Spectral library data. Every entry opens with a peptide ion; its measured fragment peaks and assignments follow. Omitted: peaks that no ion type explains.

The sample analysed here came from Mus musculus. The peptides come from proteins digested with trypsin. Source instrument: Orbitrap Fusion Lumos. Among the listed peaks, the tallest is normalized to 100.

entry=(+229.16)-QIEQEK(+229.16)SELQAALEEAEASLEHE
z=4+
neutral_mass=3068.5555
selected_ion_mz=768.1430
m/z intensidad asignación
101.071 10.6 imm. Q
102.055 21.1 imm. E
110.071 28.9 imm. H
230.170 72.2 cleaved tag
285.119 50.7 y2
358.228 13.7 b1
396.150 11.0 y3-H2O
414.162 13.7 y3
471.312 13.5 b2
600.356 16.1 b3
607.860 29.2 b6++
614.277 21.9 y5
651.375 10.1 b7++
651.878 11.6 b7++ 13C
685.314 20.9 y6
702.398 94.3 internal QEK(+229.16)S
703.386 12.0 internal EK(+229.16)SE
715.897 59.8 b8++
772.440 43.1 b9++
814.358 12.9 y7
836.469 44.4 b10++
836.970 73.2 b10++ 13C
871.987 50.2 b11++
872.489 81.0 b11++ 13C
885.394 19.3 y8
907.505 54.8 b12++
908.007 100.0 b12++ 13C
964.049 9.5 b13++
964.549 18.1 b13++ 13C
1014.437 11.1 y9
1143.478 14.7 y10
END
Confidence: 99%

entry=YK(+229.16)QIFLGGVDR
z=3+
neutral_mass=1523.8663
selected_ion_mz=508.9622
m/z intensidad asignación
120.081 34.2 imm. F
175.119 32.7 y1
195.113 6.9 y3++
230.170 65.1 cleaved tag
233.164 14.6 internal IF-CO
261.160 5.8 internal IF
273.119 9.9 y2-NH3
316.191 22.2 b3-H2O++
325.197 15.7 b3++
381.738 15.9 b4++
446.235 12.7 y4
455.272 5.9 b5++
486.231 6.6 y5-NH3
503.257 100.0 y5
521.328 29.4 b2
616.341 90.6 y6
621.393 6.7 a3
631.376 6.0 b3-H2O
649.387 36.7 b3
762.471 9.0 b4
763.409 63.8 y7
876.493 8.6 y8
909.540 7.1 b5
END
Confidence: 99%

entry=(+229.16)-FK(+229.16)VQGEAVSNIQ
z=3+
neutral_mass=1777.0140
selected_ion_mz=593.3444
m/z intensidad asignación
101.071 6.7 imm. Q
102.055 14.9 imm. E
147.076 52.7 y1
202.082 6.3 internal SN
230.170 35.2 cleaved tag
260.160 6.6 y2
417.286 4.5 b3++
481.314 20.9 b4++
509.826 6.9 b5++
574.346 61.5 b6++
574.848 61.6 b6++ 13C
601.357 7.3 b7-NH3++
609.865 99.9 b7++
610.367 100.0 b7++ 13C
659.399 54.1 b8++
693.910 39.9 b9-H2O++
702.915 37.7 b9++
703.417 45.4 b9++ 13C
750.932 11.3 b10-H2O++
759.936 70.1 b10++
760.438 95.3 b10++ 13C
1218.723 4.7 b7
1219.724 6.9 b7 13C
END
Confidence: 99%

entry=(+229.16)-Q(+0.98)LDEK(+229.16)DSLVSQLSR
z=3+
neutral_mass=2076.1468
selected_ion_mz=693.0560
m/z intensidad asignación
158.092 13.1 y1-NH3
175.119 50.7 y1
230.170 98.0 cleaved tag
245.124 15.4 y2-NH3
331.218 15.8 a1
358.208 11.0 y3-NH3
359.213 49.8 b1
472.297 14.1 b2
537.316 11.3 b5++
587.323 98.0 b3
590.325 28.7 y5
594.829 91.3 b6++
638.345 28.3 b7++
681.397 36.9 y10++
687.052 26.9 precursor-H2O+++
687.386 69.0 precursor-NH3+++
689.393 15.6 y6
694.887 60.5 b8++
695.388 67.5 b8++ 13C
716.366 19.3 b4
736.916 10.0 y11-H2O++
744.421 39.1 b9++
744.923 52.7 b9++ 13C
745.922 77.6 y11++
746.424 100.0 y11++ 13C
787.938 21.5 b10++
788.439 24.7 b10++ 13C
802.477 10.3 y7
803.435 9.3 y12++
803.937 16.5 y12++ 13C
842.961 16.6 b11-H2O++
843.461 19.7 b11-H2O++ 13C
851.966 31.1 b11++
852.467 42.2 b11++ 13C
859.978 29.8 y13++
860.478 47.3 y13++ 13C
889.509 92.4 y8
908.508 12.0 b12++
909.009 19.7 b12++ 13C
943.513 9.8 b13-NH3++
1004.535 20.7 y9
END
Confidence: 99%